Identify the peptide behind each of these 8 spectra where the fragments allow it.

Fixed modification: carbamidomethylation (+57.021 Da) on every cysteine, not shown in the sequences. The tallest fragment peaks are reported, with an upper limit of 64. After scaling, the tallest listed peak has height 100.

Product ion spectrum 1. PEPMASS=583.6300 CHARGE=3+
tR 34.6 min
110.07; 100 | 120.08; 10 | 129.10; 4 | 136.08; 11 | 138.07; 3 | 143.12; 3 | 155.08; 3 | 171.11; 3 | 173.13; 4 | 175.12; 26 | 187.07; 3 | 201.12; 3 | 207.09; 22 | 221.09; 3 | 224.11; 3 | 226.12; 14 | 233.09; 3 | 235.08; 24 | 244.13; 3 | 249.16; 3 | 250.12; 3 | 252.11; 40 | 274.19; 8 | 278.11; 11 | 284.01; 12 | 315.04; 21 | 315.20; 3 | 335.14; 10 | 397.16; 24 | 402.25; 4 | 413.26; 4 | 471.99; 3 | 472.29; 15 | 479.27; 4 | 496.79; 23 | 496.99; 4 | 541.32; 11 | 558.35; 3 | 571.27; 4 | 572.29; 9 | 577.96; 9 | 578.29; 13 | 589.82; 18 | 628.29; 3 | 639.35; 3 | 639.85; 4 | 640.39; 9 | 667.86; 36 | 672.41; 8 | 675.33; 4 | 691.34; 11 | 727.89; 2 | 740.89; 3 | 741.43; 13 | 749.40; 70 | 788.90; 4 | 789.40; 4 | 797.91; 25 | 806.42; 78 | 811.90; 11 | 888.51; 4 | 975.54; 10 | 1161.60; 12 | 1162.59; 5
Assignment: HNYGVGESFTVQRRV (confidence 90%)
Peak labels: 110.07 = H immonium, 120.08 = F immonium, 136.08 = Y immonium, 173.13 = int. TV-CO, 187.07 = int. GE, 201.12 = int. TV, 221.09 = int. YG, 224.11 = a2, 235.08 = b2-NH3, 250.12 = int. NY-CO, 252.11 = b2, 274.19 = y2, 278.11 = int. NY, 335.14 = int. NYG, 397.16 = b3-H2O, 413.26 = y3-NH3, 496.79 = y8^2+, 541.32 = y4-NH3, 558.35 = y4, 571.27 = b5, 577.96 = p-NH3^3+, 578.29 = p-NH3^3+ isotope, 589.82 = y10^2+, 628.29 = b6, 639.35 = y11^2+, 639.85 = y11^2+ isotope, 640.39 = y5-NH3, 667.86 = y12^2+, 740.89 = y13-NH3^2+, 741.43 = y6-NH3, 749.40 = y13^2+, 797.91 = y14-NH3^2+, 806.42 = y14^2+, 888.51 = y7-NH3, 975.54 = y8-NH3, 1161.60 = y10-NH3

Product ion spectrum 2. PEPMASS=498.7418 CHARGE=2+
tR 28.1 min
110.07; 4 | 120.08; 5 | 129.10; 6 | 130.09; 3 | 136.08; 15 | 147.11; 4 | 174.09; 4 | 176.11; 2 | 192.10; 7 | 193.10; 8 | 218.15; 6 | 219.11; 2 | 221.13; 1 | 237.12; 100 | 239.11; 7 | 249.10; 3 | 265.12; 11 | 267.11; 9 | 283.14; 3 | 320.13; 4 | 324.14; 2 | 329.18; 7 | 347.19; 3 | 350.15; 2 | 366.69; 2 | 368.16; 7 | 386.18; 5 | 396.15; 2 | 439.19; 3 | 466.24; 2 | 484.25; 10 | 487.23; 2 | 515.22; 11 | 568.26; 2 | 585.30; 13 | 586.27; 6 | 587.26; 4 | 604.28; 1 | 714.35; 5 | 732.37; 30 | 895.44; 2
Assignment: TYFTHEAK (confidence 99%)
Peak labels: 110.07 = H immonium, 120.08 = F immonium, 129.10 = y1-H2O, 130.09 = y1-NH3, 136.08 = Y immonium, 147.11 = y1, 218.15 = y2, 237.12 = a2, 239.11 = int. TH, 249.10 = int. HE-H2O, 265.12 = b2, 267.11 = int. HE, 329.18 = y3-H2O, 347.19 = y3, 366.69 = y6^2+, 368.16 = int. THE, 386.18 = int. FTH, 439.19 = int. THEA, 466.24 = y4-H2O, 484.25 = y4, 515.22 = int. FTHE, 585.30 = y5, 714.35 = y6-H2O, 732.37 = y6, 895.44 = y7

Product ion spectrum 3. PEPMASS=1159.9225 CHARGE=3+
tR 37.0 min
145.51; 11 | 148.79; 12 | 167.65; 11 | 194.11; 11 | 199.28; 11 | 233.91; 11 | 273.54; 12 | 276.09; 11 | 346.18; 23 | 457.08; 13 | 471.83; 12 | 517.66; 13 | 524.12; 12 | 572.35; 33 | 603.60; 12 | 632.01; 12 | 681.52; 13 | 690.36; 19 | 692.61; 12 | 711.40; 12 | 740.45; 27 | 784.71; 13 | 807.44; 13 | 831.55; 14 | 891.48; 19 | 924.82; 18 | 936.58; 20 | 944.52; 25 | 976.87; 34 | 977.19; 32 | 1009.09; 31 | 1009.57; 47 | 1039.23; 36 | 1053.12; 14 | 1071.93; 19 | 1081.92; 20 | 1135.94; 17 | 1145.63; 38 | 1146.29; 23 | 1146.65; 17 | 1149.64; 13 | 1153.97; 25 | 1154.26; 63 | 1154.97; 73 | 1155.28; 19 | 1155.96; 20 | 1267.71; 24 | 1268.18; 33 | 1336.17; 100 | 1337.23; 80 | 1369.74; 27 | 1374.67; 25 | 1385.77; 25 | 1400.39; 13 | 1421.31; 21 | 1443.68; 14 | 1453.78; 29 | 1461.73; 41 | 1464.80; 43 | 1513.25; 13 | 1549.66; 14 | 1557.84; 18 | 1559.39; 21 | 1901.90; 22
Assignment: YTVSVSAVHDEGESPPVTAQETTRPVPAPTNLK (confidence 60%); another sequence or form (confidence 40%)
Peak labels: 346.18 = b3-H2O, 572.35 = y5, 807.44 = b8, 1145.63 = y22^2+, 1154.26 = p-NH3^3+, 1336.17 = y25^2+

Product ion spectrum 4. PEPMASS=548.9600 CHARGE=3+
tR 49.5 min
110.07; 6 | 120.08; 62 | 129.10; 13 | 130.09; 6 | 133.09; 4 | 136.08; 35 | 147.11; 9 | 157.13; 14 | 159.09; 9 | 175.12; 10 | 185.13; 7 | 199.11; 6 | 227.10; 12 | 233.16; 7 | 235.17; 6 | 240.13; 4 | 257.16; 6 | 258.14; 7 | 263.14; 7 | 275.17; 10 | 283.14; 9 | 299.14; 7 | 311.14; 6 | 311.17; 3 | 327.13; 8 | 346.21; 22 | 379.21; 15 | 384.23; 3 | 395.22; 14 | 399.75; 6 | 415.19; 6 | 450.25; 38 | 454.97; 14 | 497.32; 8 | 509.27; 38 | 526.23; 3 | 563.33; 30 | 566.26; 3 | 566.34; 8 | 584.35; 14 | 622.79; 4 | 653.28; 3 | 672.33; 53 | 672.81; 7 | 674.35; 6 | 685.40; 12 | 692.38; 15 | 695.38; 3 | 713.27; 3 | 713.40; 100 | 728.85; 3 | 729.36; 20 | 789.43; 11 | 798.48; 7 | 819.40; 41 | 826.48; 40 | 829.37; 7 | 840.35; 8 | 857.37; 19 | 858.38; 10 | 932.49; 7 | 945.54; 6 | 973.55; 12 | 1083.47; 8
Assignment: LRNISELFYYAQK (confidence 90%)
Peak labels: 120.08 = F immonium, 129.10 = y1-H2O, 130.09 = y1-NH3, 136.08 = Y immonium, 147.11 = y1, 257.16 = y2-H2O, 258.14 = y2-NH3, 275.17 = y2, 283.14 = int. FY-CO, 299.14 = int. YY-CO, 311.14 = int. FY, 327.13 = int. YY, 346.21 = y3, 384.23 = b3, 497.32 = b4, 509.27 = y4, 526.23 = int. YYAQ, 566.34 = b5-H2O, 584.35 = b5, 672.33 = y5, 685.40 = a6, 695.38 = b6-H2O, 713.40 = b6, 798.48 = a7, 819.40 = y6, 826.48 = b7, 932.49 = y7, 973.55 = b8

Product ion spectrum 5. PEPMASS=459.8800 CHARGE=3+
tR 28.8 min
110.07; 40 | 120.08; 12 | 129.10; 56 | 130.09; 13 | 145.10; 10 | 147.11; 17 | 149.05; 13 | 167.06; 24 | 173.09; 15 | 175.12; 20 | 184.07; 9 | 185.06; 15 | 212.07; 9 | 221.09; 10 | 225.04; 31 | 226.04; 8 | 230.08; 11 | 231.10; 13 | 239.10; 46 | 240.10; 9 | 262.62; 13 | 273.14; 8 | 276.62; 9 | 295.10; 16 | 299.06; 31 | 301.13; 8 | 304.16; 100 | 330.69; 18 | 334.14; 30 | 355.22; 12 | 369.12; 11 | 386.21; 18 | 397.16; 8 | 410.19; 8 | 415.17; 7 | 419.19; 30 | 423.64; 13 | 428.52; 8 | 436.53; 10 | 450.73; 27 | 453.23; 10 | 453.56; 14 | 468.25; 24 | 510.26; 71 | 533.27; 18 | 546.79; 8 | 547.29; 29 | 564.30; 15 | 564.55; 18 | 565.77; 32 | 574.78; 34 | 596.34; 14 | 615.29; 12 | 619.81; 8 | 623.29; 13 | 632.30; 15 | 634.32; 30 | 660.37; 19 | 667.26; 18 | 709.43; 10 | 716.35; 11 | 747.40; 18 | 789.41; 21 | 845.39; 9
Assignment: NN(deam)ETEEIKDER (confidence 80%); N(deam)NETEEIKDER (confidence 20%)
The doubt is over which residue is modified.
Peak labels (first sequence): 175.12 = y1, 212.07 = b2-H2O, 230.08 = b2, 304.16 = y2, 330.69 = y5^2+, 386.21 = y6-H2O^2+, 419.19 = y3, 450.73 = y7-H2O^2+, 510.26 = y8^2+, 547.29 = y4, 565.77 = y9-H2O^2+, 574.78 = y9^2+, 623.29 = y10-H2O^2+, 632.30 = y10^2+, 660.37 = y5, 789.41 = y6

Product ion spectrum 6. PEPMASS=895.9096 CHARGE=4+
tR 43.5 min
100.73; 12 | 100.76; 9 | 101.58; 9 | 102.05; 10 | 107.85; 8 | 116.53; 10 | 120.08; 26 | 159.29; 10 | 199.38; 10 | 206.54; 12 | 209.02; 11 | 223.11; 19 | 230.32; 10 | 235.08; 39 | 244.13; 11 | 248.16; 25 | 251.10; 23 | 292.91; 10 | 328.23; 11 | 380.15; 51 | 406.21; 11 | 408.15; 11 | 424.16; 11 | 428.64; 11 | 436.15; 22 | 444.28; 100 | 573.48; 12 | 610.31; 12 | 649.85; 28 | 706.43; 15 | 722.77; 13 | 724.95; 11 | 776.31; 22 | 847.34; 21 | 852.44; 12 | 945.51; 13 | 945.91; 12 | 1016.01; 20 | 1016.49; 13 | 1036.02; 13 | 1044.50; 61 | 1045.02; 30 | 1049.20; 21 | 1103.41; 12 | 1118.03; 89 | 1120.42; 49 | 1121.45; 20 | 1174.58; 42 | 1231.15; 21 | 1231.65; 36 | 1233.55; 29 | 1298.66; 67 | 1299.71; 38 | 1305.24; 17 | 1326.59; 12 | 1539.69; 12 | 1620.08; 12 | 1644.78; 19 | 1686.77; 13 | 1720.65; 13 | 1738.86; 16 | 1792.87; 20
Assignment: M(ox)SSNPEGGAGSELIFGGYDHSHFSGSLNWVPVTK (confidence 90%)
Peak labels: 102.05 = E immonium, 120.08 = F immonium, 235.08 = b2, 248.16 = y2, 408.15 = a4, 436.15 = b4, 444.28 = y4, 847.34 = b9, 1044.50 = y19^2+, 1103.41 = b12-NH3, 1118.03 = y20^2+, 1120.42 = b12, 1174.58 = y21^2+, 1792.87 = y16-H2O

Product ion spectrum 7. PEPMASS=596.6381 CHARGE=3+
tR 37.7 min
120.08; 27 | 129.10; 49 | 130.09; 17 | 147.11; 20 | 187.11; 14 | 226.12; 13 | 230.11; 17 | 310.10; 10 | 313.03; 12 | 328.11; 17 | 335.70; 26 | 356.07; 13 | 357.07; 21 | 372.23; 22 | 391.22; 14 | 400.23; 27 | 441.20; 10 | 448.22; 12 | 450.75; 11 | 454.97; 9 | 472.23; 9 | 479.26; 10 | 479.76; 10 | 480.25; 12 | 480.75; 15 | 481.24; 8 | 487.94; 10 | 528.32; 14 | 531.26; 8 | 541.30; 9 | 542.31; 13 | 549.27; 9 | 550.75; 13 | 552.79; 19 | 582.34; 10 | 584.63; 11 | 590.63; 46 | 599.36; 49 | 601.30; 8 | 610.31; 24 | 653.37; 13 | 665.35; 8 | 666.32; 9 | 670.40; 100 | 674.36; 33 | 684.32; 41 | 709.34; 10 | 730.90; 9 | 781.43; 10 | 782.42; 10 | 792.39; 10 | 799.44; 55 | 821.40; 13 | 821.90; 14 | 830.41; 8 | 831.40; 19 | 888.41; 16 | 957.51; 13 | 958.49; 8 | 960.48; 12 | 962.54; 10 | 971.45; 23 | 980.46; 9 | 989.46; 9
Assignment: (pyro)-QSELKDFGTEAARPQK (confidence 99%)
Peak labels: 120.08 = F immonium, 129.10 = y1-H2O, 130.09 = y1-NH3, 147.11 = y1, 226.12 = int. PQ, 310.10 = b3-H2O, 328.11 = b3, 335.70 = y6^2+, 372.23 = y3, 391.22 = y7-H2O^2+, 400.23 = y7^2+, 441.20 = b4, 448.22 = int. KDFG, 450.75 = y8^2+, 479.26 = y9^2+, 528.32 = y4, 550.75 = b10-H2O^2+, 552.79 = y10^2+, 582.34 = y5-NH3, 590.63 = p-H2O^3+, 599.36 = y5, 601.30 = y11-H2O^2+, 610.31 = y11^2+, 653.37 = y6-NH3, 665.35 = y12-H2O^2+, 670.40 = y6, 674.36 = y12^2+, 684.32 = b6, 730.90 = y13^2+, 781.43 = y7-H2O, 782.42 = y7-NH3, 799.44 = y7, 821.40 = b15^2+, 821.90 = b15^2+ isotope, 831.40 = b7, 888.41 = b8, 957.51 = y9, 971.45 = b9-H2O, 989.46 = b9

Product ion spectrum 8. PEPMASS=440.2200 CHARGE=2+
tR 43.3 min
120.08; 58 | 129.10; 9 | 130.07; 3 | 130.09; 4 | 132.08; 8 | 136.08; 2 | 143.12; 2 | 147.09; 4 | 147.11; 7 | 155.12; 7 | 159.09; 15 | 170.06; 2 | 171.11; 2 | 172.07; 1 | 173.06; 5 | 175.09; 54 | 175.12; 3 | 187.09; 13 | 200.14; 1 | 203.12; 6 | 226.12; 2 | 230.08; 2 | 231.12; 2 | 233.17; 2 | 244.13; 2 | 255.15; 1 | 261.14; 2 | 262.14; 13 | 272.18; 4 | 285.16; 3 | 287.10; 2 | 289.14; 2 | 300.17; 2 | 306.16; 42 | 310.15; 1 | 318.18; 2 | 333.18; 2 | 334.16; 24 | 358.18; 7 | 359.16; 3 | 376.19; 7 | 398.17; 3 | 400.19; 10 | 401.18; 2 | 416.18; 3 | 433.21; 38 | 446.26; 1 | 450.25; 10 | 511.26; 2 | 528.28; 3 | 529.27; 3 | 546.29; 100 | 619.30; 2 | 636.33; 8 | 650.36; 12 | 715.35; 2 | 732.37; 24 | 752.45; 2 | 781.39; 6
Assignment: FWLGNDK (confidence 90%)
Peak labels: 120.08 = F immonium, 129.10 = y1-H2O, 130.09 = y1-NH3, 143.12 = int. LG-CO, 147.11 = y1, 159.09 = W immonium, 171.11 = int. LG, 172.07 = int. GN, 230.08 = int. ND, 244.13 = y2-H2O, 262.14 = y2, 272.18 = int. WL-CO, 285.16 = int. LGN, 287.10 = int. GND, 300.17 = int. WL, 306.16 = a2, 334.16 = b2, 358.18 = y3-H2O, 359.16 = y3-NH3, 376.19 = y3, 400.19 = int. LGND, 416.18 = y4-NH3, 433.21 = y4, 528.28 = y5-H2O, 529.27 = y5-NH3, 546.29 = y5, 715.35 = y6-NH3, 732.37 = y6

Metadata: Material from Homo sapiens was analysed. Tandem mass spectra were obtained by HCD.